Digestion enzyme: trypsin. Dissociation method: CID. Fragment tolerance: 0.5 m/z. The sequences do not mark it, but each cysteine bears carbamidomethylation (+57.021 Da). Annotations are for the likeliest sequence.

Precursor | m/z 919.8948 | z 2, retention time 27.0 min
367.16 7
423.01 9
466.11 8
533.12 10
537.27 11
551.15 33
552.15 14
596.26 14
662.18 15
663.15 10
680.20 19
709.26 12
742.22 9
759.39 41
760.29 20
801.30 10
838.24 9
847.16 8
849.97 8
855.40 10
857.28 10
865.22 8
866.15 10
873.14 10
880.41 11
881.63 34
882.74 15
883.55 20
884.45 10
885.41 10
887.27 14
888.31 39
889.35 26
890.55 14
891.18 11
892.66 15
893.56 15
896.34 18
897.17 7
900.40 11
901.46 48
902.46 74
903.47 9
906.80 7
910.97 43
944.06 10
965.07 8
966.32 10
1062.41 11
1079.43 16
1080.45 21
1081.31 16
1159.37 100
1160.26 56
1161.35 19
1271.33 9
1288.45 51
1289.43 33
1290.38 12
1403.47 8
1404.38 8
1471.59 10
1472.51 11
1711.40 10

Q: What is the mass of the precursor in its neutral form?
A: Neutral mass: 1837.775 Da; formula: (m/z − 1.00728) × 2.

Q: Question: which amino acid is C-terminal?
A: Arginine, written R.

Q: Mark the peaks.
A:
596.26 → y6
759.39 → y7
888.31 → y8
1062.41 → y10
1159.37 → y11
1288.45 → y12
1403.47 → y13
551.15 → b5
680.20 → b6
1080.45 → b10
742.22 → y7-NH3
533.12 → b5-H2O
662.18 → b6-H2O
910.97 → precursor-H2O++
552.15 → b5 M+1
889.35 → y8 M+1
1081.31 → b10 M+1
1160.26 → y11 M+1
1289.43 → y12 M+1
1404.38 → y13 M+1

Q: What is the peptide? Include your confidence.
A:
#1 KSGYDEPSSEYGSGYGR (prob. 0.99)